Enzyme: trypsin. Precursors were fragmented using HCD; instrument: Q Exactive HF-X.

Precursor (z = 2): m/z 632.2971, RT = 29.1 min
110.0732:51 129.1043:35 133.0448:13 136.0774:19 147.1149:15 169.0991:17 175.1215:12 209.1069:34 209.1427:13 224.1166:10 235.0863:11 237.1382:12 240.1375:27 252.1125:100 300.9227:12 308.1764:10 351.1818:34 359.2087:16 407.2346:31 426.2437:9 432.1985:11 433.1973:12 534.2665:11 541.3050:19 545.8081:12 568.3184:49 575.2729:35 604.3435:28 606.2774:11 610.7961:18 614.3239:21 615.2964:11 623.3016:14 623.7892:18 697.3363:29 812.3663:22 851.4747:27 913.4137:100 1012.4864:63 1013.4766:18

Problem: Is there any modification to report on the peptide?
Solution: Yes, as follows: carbamylation on the N-terminus.

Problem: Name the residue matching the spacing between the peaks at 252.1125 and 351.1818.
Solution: The gap is 99.0693, which matches valine (V), residue mass 99.0684.

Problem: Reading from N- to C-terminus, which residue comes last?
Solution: Arginine (R).

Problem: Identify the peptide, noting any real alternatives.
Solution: [+43.0058]-AHVTDYSNASR
Confidence in the match: 0.85
Alternative assignments: -

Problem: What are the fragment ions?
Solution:
* 175.1215 = y1
* 534.2665 = y5
* 697.3363 = y6
* 812.3663 = y7
* 913.4137 = y8
* 1012.4864 = y9
* 575.2729 = y10^2
* 252.1125 = b2
* 351.1818 = b3
* 224.1166 = a2
* 623.7892 = precursor-NH3^2
* 209.1427 = int HV-CO
* 237.1382 = int HV
* 110.0732 = imm. H
* 136.0774 = imm. Y

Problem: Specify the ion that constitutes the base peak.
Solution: The ion at m/z 252.1125 is b2, corresponding to the first 2 residues (AH), charge 1+.

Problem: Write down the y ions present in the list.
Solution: y1, y5, y6, y7, y8, y9 and y10.